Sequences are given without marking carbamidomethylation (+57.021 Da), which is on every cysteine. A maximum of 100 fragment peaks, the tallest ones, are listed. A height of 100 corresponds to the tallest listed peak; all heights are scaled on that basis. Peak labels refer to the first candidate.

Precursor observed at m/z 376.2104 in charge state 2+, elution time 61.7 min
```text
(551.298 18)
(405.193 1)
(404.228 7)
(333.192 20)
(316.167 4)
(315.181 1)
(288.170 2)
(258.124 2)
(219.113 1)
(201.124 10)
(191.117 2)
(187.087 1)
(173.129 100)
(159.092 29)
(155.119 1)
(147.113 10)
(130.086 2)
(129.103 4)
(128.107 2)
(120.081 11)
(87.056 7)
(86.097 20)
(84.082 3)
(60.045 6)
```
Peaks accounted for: [(333.192, "y3"), (404.228, "y4"), (551.298, "y5"), (201.124, "b2"), (315.181, "y3-H2O"), (316.167, "y3-NH3"), (173.129, "a2"), (191.117, "internal-FA-CO"), (219.113, "internal-FA"), (60.045, "Imm-S"), (86.097, "Imm-L/I"), (120.081, "Imm-F")]
Likeliest peptide: LSFAASR
Estimated confidence: 40%
Competing matches: ISFAASR (40%)
The I/L forms fit the peaks equally well.
Observed mass: 750.406 Da

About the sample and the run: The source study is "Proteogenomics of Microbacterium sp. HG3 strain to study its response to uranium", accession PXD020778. Biological source: Microbacterium sp. Sample conditions: strain: HG3. Proteins were proteolysed with trypsin. For these measurements the instrument was Q Exactive HF.